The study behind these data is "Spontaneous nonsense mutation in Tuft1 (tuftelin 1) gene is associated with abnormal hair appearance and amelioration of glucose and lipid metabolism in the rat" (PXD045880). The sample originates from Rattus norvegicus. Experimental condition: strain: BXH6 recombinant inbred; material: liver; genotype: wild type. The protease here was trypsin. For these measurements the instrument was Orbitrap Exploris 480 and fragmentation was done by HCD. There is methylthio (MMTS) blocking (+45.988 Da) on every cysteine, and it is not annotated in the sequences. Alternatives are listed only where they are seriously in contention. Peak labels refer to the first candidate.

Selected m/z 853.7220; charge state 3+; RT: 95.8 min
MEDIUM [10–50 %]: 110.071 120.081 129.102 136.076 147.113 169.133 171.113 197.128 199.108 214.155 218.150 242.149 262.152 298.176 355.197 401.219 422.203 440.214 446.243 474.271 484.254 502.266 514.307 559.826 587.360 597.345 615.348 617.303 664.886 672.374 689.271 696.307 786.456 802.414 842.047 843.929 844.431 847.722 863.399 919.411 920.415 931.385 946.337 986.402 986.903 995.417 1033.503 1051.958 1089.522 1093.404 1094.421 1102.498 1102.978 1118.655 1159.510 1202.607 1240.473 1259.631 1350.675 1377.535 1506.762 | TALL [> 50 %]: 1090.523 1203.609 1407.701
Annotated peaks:
262.152 → y2+ +SR
946.337 → y7+
1093.404 → y8+ +F
1240.473 → y9+ +F
1377.535 → y10+ +H
689.271 → y10++
931.385 → y15++
995.417 → y16++ +Q
1051.958 → y17++ +I
1159.510 → y19++ +NT
242.149 → b2+ +QL
986.402 → y16-H2O++
986.903 → y16-NH3++
440.214 → b4-NH3+
214.155 → a2+
847.722 → p-H2O+++
110.071 → imm H
120.081 → imm F
136.076 → imm Y
Top candidate: QLNTIQNAEAVHFFCNYEESR
Estimated confidence: very high
Theoretical neutral mass: 2558.1318 Da
Error: +4.8 ppm
Intensity explained: 30%
Backbone bonds with an ion: 9 of 20
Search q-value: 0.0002
Species: Rattus norvegicus
Neutral mass: 2558.144 Da